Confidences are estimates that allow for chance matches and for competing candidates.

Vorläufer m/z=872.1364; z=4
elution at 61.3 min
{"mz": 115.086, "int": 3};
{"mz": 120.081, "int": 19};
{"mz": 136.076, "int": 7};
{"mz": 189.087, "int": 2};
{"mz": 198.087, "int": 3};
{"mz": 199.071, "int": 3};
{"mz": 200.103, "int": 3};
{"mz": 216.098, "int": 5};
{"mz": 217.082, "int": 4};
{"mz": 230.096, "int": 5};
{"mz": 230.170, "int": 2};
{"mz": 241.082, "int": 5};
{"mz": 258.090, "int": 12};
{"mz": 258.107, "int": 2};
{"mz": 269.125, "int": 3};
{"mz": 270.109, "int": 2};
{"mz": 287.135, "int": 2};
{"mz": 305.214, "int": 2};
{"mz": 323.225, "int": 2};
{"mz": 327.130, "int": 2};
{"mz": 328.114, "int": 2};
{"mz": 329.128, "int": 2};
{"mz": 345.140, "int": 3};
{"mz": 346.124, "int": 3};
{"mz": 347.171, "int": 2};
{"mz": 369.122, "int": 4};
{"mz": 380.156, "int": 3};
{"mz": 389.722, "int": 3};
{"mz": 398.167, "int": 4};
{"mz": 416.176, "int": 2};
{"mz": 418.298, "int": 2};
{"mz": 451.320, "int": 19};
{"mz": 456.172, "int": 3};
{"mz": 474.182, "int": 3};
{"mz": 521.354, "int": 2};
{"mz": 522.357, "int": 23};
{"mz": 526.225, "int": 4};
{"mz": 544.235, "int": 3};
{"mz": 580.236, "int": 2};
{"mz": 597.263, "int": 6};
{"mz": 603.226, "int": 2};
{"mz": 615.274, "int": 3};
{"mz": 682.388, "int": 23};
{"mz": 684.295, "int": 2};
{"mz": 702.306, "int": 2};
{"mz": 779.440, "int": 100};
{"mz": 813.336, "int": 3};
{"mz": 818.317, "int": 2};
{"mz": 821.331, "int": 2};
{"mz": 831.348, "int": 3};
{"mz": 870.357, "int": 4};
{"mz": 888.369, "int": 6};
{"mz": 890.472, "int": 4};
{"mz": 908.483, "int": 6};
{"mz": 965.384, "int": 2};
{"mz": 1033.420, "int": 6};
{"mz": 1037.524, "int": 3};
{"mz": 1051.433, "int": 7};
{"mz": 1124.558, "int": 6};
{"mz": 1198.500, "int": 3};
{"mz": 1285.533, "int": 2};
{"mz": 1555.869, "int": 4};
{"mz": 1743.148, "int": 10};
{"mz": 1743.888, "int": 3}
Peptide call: EGTQQASEGYFSQSQEEEFAQSEEPC[Carbamidomethyl]AK[TMTpro]
Est. probability: 99%
Could also be: none close
Modified residues: carbamidomethylation on C26 and a TMTpro tag on K28; Chemical formula: C140[13C]7H218N36[15N]2O58S; Theoretical neutral mass: 3484.5173 Da; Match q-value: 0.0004; Source protein: Drebrin (Dbn1, Q07266); Position in protein: 646-673
Fragment ions: 120.081 = immonium F, 136.076 = immonium Y, 189.087 = internal SE-CO, 198.087 = internal SQ-H2O, 199.071 = internal SE-H2O, 200.103 = internal QA, 216.098 = internal SQ, 217.082 = internal SE, 230.096 = internal PC[Carbamidomethyl]-CO, 258.090 = internal PC[Carbamidomethyl], 258.107 = internal QE, 269.125 = internal GTQ-H2O, 270.109 = b(3)-H2O, 287.135 = internal GTQ, 305.214 = tag ion, 327.130 = internal SQE-H2O, 328.114 = internal SEE-H2O, 329.128 = internal PC[Carbamidomethyl]A, 345.140 = internal SQE, 346.124 = internal SEE, 347.171 = internal FAQ, 398.167 = b(4)-H2O, 416.176 = b(4), 451.320 = y(1), 474.182 = internal SQEE, 522.357 = y(2), 526.225 = b(5)-H2O, 544.235 = b(5), 597.263 = b(6)-H2O, 615.274 = b(6), 682.388 = y(3), 684.295 = b(7)-H2O, 702.306 = b(7), 779.440 = y(4), 813.336 = b(8)-H2O, 831.348 = b(8), 870.357 = b(9)-H2O, 888.369 = b(9), 890.472 = y(5)-H2O, 908.483 = y(5), 1033.420 = b(10)-H2O, 1037.524 = y(6), 1051.433 = b(10), 1124.558 = y(7), 1198.500 = b(11), 1285.533 = b(12)

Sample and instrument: This one is from Rattus norvegicus. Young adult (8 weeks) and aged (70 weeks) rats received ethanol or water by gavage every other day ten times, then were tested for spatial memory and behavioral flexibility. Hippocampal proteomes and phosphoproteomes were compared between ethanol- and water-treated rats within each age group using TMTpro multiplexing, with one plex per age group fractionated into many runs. The sample: material: hippocampus; time: young adult (8 weeks old at start); tmt mix: ethanol gavage and water gavage rats; fraction: 21. Proteins were proteolysed with trypsin. Acquired on Q Exactive HF.